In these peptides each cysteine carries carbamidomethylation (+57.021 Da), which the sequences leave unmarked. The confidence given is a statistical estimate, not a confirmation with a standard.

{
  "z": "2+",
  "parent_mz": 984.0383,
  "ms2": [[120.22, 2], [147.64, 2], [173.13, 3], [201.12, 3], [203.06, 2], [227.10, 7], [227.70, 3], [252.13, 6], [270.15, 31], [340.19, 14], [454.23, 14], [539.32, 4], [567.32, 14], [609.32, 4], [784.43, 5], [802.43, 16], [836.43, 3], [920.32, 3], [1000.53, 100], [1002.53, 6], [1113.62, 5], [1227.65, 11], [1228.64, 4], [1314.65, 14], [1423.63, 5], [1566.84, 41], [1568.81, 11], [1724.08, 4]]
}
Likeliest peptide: LSSIPELNIPTPTTEVQK
Confidence in the match: probable
Modified residues: none | Precursor error: -0.1 ppm | Share of listed intensity explained: 79% | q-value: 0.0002 | Protein's organism: Trichoplusia ni | Observed mass: 1966.062 Da | Residues whose order the peaks leave open: L1-S2, S3-I4, P5-L7, P10-T11, P12-K18
Assigned peaks:
* 173.13 = a2
* 201.12 = b2
* 227.10 = internal PE
* 270.15 = b3-H2O
* 340.19 = internal IPE
* 454.23 = internal PELN
* 567.32 = internal PELNI
* 609.32 = b6-H2O
* 784.43 = y7-H2O
* 802.43 = y7
* 1000.53 = y9
* 1113.62 = y10
* 1227.65 = y11
* 1566.84 = y14

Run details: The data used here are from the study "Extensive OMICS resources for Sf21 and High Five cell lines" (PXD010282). Species in the dataset: Spodoptera frugiperda and Trichoplusia ni. Recorded for this sample: strain: High Five; material: cells; extract: tryptic peptides, high pH reversed-phase prefractionated; method: MaxQuant Andromeda peak list, HCD FTMS. Protein cleavage by trypsin. Charge deconvolution was applied to those fragments whose charge was readable.